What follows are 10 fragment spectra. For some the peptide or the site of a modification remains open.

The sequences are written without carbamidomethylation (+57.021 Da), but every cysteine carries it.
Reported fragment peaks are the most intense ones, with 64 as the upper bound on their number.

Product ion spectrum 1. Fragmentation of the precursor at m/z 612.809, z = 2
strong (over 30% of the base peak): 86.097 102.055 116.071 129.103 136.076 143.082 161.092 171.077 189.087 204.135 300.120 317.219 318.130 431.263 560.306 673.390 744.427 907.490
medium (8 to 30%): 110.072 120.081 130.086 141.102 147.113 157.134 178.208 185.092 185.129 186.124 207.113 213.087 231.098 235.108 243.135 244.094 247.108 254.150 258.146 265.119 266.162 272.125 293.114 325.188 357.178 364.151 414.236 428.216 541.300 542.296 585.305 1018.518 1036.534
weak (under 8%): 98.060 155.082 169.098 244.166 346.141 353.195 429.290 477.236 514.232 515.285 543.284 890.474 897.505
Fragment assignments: -
Peptide call: none found

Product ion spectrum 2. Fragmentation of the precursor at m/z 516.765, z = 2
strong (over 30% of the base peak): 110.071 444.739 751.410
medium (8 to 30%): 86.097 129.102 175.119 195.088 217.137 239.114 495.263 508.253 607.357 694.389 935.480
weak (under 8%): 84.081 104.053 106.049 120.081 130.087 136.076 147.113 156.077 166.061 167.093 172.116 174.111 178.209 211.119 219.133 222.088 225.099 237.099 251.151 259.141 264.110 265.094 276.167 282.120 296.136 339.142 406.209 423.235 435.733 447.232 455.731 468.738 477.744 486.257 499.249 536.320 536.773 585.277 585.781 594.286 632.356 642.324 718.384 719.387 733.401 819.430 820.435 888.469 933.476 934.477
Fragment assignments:
mz,ion
86.097,immonium L/I
110.071,immonium H
120.081,immonium F
167.093,int(HG-CO)
175.119,y1
195.088,int(HG)
259.141,y2-NH3
264.110,int(HGS-H2O)
276.167,y2
282.120,int(HGS)
406.209,y3-NH3
423.235,y3
435.733,y8-H2O 2+
444.739,y8 2+
536.320,y4
607.357,y5
694.389,y6
733.401,y7-H2O
751.410,y7
888.469,y8
Peptide call: (+42.01)-THGSALFTR picked at isotope +1 (prob. 90%)
Order not fixed by the main ion series: none

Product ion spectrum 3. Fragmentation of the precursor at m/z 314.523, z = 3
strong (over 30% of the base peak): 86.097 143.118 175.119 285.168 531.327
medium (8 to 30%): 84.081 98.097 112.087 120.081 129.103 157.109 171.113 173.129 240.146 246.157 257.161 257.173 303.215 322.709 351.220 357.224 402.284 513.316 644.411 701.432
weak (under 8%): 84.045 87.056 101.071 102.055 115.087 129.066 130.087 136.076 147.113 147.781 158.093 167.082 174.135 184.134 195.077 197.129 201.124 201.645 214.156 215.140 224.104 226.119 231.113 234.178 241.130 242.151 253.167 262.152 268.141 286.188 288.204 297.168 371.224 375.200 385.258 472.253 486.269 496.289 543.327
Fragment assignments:
mz,ion
84.045,a1
84.081,immonium K-NH3
86.097,immonium L/I
102.055,immonium E
112.087,immonium R-NH3
129.103,y1-H2O
130.087,y1-NH3
147.113,y1
201.645,y3 2+
257.161,y4-H2O 2+
286.188,y2-NH3
303.215,y2
322.709,y5 2+
385.258,y3-NH3
402.284,y3
513.316,y4-H2O
531.327,y4
644.411,y5
Peptide call: (-18.01)-EGKLEVRK picked at isotope +1 (prob. 85%); none of these (prob. 15%)
Order not fixed by the main ion series: E1-K3

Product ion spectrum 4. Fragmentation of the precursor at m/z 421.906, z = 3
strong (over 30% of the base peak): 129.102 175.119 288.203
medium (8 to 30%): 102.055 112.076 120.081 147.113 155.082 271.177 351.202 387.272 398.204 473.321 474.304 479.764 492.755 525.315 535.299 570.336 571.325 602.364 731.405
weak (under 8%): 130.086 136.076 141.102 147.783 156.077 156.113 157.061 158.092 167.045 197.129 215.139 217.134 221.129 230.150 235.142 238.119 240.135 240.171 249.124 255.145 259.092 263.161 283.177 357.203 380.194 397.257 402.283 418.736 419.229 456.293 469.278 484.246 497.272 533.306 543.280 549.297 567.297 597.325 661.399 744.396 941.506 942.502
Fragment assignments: -
Peptide call: no reliable match

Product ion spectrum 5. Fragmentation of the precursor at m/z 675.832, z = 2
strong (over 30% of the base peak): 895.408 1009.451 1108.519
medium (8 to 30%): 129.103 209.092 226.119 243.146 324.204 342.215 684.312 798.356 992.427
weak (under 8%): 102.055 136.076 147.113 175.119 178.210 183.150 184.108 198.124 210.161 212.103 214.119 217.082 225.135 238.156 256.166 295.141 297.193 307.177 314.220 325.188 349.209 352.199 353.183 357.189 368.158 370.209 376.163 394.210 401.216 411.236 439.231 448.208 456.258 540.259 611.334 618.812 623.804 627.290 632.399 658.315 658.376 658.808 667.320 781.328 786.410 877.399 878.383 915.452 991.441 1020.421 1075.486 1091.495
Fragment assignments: -
Peptide call: unassigned

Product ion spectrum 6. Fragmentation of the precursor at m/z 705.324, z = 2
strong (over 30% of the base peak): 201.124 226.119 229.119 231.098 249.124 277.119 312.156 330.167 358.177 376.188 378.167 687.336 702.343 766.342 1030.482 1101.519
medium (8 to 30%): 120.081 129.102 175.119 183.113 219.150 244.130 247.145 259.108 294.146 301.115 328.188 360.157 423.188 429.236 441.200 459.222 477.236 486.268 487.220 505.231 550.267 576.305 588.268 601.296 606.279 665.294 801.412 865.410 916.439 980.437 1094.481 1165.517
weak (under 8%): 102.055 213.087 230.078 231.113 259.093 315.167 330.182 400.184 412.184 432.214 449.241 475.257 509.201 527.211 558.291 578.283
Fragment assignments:
mz,ion
102.055,immonium E
175.119,y1
226.119,b3-H2O
244.130,b3
301.115,int(AND)
315.167,b4
400.184,int(VAND)
412.184,b5-NH3
486.268,y4-CH4SO
527.211,b6-NH3
550.267,y4
601.296,y5-CH4SO
665.294,y5
702.343,y6-CH4SO
766.342,y6
801.412,y7-CH4SO
865.410,y7
916.439,y8-CH4SO
980.437,y8
1030.482,y9-CH4SO
1094.481,y9
1101.519,y10-CH4SO
1165.517,y10
Peptide call: GSVANDVTDEM(+15.99)VR picked at isotope +1 (prob. 99%)
Order not fixed by the main ion series: G1-V3, E10-V12

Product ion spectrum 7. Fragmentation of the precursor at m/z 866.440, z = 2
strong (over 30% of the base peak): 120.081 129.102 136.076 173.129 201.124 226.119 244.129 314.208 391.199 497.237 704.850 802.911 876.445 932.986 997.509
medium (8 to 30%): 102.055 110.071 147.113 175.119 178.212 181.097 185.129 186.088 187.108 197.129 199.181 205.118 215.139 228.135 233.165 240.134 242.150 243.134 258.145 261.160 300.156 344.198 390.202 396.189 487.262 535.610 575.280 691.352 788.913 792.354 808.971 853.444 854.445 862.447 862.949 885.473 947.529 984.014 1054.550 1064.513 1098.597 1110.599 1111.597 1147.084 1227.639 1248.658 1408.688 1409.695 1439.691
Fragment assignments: -
Peptide call: no peptide assigned

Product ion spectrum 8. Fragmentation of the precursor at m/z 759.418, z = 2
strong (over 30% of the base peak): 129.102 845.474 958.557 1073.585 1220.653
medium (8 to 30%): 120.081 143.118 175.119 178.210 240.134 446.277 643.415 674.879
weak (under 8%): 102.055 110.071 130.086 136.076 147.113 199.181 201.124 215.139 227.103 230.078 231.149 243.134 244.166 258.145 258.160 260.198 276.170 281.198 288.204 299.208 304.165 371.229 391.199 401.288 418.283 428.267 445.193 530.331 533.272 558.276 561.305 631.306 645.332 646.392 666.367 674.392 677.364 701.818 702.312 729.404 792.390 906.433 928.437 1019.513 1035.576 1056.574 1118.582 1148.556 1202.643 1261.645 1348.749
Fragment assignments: -
Peptide call: not identified

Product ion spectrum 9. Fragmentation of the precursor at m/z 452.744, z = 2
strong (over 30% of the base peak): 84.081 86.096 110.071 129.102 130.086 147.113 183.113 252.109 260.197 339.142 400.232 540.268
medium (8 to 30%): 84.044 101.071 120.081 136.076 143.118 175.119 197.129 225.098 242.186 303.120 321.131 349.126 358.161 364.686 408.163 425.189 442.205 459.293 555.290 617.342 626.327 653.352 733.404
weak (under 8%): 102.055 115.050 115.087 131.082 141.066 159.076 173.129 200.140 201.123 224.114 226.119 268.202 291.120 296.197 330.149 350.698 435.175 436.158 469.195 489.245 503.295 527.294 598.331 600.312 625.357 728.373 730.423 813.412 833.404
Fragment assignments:
mz,ion
84.044,immonium E-H2O
84.081,immonium K-NH3
86.096,immonium L/I
102.055,immonium E
129.102,y1-H2O
130.086,y1-NH3
147.113,y1
242.186,y2-H2O
260.197,y2
358.161,int(LDE)
400.232,b3
600.312,y5-NH3
617.342,y5
730.423,y6
Peptide call: (+42.01)-MLLDEIK picked at isotope +1 (prob. 90%)
Order not fixed by the main ion series: D4-E5

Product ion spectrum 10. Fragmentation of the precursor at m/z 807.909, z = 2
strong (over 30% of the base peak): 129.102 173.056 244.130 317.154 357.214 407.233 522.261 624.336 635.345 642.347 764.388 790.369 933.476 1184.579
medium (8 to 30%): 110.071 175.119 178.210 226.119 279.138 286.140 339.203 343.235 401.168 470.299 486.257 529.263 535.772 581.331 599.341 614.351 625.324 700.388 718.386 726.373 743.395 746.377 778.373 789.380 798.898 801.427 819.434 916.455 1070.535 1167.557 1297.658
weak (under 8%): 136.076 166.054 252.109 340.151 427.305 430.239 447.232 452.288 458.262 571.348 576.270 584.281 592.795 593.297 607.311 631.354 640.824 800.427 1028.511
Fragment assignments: -
Peptide call: unknown

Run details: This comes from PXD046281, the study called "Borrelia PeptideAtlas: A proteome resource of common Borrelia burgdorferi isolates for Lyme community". Sample source (organism): Borreliella burgdorferi.